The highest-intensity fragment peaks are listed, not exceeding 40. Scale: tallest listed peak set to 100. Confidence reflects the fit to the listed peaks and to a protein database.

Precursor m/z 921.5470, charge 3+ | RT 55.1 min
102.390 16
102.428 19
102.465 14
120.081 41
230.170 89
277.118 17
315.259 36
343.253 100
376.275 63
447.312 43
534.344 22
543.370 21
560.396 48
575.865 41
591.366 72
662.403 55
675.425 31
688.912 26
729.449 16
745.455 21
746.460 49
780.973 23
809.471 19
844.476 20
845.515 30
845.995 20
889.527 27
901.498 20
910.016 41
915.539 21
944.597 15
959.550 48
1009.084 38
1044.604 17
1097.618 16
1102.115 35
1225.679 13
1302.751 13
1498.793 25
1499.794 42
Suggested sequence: (tmt)-LTYVSK(tmt)PELAEEVVADIAK(tmt) (confidence 0.98)
Theoretical neutral mass: 2761.6086 Da | Precursor mass error: +3.8 ppm | Backbone bonds with an ion: 12 of 18 | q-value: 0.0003 | Residues the ladder does not order: T2-K6, P7-E8
Matched peaks: 343.253 -> b1, 230.170 -> tag ion, 376.275 -> y1, 746.460 -> y5, 959.550 -> b13(2+), 560.396 -> y3, 447.312 -> y2, 910.016 -> b12(2+), 575.865 -> b6(2+), 1009.084 -> b14(2+), 315.259 -> a1, 1102.115 -> b16(2+), 675.425 -> y4, 688.912 -> b8(2+), 780.973 -> b10(2+), 543.370 -> y3-NH3, 745.455 -> b9(2+), 915.539 -> precursor-H2O(3+), 901.498 -> b12-NH3(2+), 1044.604 -> b15(2+), 944.597 -> y7

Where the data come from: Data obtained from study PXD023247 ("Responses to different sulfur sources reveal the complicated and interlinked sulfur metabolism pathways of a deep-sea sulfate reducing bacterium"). The biological source of the sample is Oceanidesulfovibrio marinus. Sample conditions: run type: fraction series; strain: CS1; material: cells. The digesting enzyme was trypsin. Instrument and fragmentation method: Q Exactive Plus, HCD.